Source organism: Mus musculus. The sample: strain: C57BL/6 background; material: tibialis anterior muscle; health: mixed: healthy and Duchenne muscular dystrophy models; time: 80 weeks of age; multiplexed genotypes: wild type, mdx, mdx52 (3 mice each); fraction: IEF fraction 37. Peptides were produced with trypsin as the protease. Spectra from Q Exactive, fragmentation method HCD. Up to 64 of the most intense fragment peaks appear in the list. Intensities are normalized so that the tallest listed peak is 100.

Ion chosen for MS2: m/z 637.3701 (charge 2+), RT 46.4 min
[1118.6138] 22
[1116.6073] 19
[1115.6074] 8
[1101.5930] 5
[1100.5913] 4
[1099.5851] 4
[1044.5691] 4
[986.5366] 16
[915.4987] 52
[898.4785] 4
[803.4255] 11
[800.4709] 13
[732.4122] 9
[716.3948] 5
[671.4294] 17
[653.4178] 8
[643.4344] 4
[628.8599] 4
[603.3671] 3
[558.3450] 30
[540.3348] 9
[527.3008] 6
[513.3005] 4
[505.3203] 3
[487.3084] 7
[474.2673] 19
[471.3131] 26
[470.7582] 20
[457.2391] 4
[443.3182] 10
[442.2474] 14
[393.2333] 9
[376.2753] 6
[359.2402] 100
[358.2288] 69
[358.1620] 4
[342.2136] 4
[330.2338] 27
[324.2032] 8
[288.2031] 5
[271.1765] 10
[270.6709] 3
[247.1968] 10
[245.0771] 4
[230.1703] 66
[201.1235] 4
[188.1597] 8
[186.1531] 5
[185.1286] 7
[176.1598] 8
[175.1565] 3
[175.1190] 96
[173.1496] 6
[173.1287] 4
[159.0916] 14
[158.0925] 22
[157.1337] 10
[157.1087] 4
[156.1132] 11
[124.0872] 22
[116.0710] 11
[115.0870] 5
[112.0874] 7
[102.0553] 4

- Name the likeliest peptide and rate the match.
  [+229.1629]-QISLEDALR
Est. probability: 0.99

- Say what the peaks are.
  * 102.0553 = imm E
* 112.0874 = imm R-NH3
* 157.1087 = y1-H2O
* 157.1337 = AL-CO internal
* 158.0925 = y1-NH3
* 173.1287 = IS-CO internal
* 175.1190 = y1
* 185.1286 = AL internal
* 201.1235 = IS internal
* 230.1703 = cleaved tag
* 245.0771 = ED internal
* 271.1765 = y2-NH3
* 288.2031 = y2
* 330.2338 = a1
* 342.2136 = y3-NH3
* 358.1620 = LED internal
* 358.2288 = b1
* 359.2402 = y3
* 443.3182 = a2
* 457.2391 = y4-NH3
* 471.3131 = b2
* 474.2673 = y4
* 540.3348 = b3-H2O
* 558.3450 = b3
* 628.8599 = p-NH3++
* 643.4344 = a4
* 653.4178 = b4-H2O
* 671.4294 = b4
* 716.3948 = y6
* 800.4709 = b5
* 803.4255 = y7
* 898.4785 = b6-NH3
* 915.4987 = b6
* 986.5366 = b7

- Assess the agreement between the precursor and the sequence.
  Error +1.2 ppm vs. calculated m/z 637.3693.

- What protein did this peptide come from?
  Biliverdin reductase A (Blvra, Q9CY64), residues 55 to 63.